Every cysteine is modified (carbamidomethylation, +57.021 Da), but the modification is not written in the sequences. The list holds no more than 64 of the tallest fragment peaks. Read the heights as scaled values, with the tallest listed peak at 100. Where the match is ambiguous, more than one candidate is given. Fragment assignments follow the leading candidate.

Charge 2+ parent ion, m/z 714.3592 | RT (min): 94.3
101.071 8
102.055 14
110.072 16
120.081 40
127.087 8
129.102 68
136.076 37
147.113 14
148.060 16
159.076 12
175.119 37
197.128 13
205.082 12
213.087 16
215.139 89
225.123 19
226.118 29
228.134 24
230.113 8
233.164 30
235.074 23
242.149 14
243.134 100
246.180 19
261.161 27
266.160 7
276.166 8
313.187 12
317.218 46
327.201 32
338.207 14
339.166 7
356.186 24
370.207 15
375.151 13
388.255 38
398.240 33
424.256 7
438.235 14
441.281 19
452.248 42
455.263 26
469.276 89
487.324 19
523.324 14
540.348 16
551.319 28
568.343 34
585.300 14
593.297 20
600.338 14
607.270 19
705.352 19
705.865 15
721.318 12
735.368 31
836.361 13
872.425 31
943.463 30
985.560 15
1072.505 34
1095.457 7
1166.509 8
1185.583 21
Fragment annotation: 102.055 -> a1, 110.072 -> Imm-H, 120.081 -> Imm-F, 148.060 -> y1, 205.082 -> y2, 215.139 -> a2, 225.123 -> b2-H2O, 243.134 -> b2, 338.207 -> b3-H2O, 593.297 -> y11^2, 607.270 -> y6, 705.352 -> parent-H2O^2, 735.368 -> y7, 872.425 -> y8, 943.463 -> y9, 1072.505 -> y10, 1185.583 -> y11
Proposed peptide: EILEAHKGPFTGE
ID confidence: 99%
Next best: none
Modified residues: none
Theoretical neutral mass: 1426.7092 Da
Precursor mass error: -3.8 ppm
Matched intensity: 34%
Cleavages seen: 8 of 12
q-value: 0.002
Order not fixed by the main ion series: E1-I2, G8-T11

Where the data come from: The digesting enzyme was trypsin. Spectra were recorded on Q Exactive using HCD fragmentation.